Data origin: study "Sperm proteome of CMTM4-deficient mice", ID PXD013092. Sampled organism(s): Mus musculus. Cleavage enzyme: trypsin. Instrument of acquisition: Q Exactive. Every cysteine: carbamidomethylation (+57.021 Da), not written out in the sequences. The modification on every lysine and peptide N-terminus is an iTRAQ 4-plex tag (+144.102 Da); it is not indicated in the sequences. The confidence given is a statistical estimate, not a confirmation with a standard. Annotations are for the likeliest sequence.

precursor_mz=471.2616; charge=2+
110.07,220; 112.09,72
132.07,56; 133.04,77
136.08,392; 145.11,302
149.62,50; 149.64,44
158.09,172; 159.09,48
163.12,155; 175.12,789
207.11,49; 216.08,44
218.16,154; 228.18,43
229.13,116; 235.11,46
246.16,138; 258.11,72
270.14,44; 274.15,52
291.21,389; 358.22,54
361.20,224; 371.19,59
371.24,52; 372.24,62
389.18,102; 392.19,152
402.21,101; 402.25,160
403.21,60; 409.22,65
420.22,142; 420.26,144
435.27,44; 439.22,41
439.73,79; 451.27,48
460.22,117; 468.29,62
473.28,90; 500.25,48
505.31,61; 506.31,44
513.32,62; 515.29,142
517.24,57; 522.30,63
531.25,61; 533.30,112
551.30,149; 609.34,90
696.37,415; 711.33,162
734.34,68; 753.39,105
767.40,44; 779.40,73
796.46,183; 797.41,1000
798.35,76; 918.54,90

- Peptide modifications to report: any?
  No, there is none to report.

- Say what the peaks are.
  y_1 +R (175.12) | y_3 +YA (409.22) | y_4 +I (522.30) | y_5 +S (609.34) | b_1 +T (246.16) | b_3 +SS (420.22) | b_4 +I (533.30) | b_5 +Y (696.37) | b_6 +A (767.40) | y_1-NH3 (158.09) | y_2-NH3 (229.13) | y_3-NH3 (392.19) | b_3-H2O (402.21) | b_4-H2O (515.29) | a_1 (218.16) | a_4 (505.31) | immonium R-NH3 (112.09) | immonium Y (136.08) | tag ion (145.11)

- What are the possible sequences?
  TSSIYAR
Certainty: 99%
Not ruled out: nothing close

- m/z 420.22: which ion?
  m/z: 420.22 | Ion: b_3 | Description: the first 3 residues (TSS), charge 1+